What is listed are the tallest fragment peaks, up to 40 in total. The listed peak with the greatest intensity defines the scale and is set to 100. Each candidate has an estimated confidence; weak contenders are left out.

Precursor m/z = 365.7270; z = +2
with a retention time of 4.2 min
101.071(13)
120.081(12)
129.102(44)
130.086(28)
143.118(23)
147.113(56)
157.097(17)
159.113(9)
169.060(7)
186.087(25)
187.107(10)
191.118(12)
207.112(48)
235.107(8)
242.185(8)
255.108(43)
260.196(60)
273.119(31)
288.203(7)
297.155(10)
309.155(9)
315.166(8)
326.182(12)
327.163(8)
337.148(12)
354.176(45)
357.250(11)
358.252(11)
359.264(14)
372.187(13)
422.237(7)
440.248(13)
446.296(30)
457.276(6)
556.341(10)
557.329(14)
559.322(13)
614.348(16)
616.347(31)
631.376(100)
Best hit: VGQSVLK (firm, 99%)
Formula: C32H59N9O10; Calculated mass: 729.4385 Da; Precursor mass error: +1.3 ppm; Order not shown by the fragments: none
Annotation: 631.376 y6, 260.196 y2, 147.113 y1, 354.176 b4-H2O, 129.102 a2, 255.108 internal GQS-H2O, 273.119 internal GQS, 446.296 y4, 130.086 y1-NH3, 186.087 internal GQ, 157.097 b2, 614.348 y6-NH3, 359.264 y3, 557.329 y5-NH3, 372.187 b4, 101.071 imm Q, 297.155 internal QSV-H2O, 187.107 internal SV, 556.341 y5-H2O, 159.113 internal SV-CO, 242.185 y2-H2O, 315.166 internal QSV

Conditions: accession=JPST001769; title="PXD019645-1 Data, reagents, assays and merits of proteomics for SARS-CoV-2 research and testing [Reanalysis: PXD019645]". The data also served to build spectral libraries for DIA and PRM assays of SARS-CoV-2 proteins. Peptides were generated by digestion with trypsin. Instrument for these spectra: Orbitrap Fusion Lumos.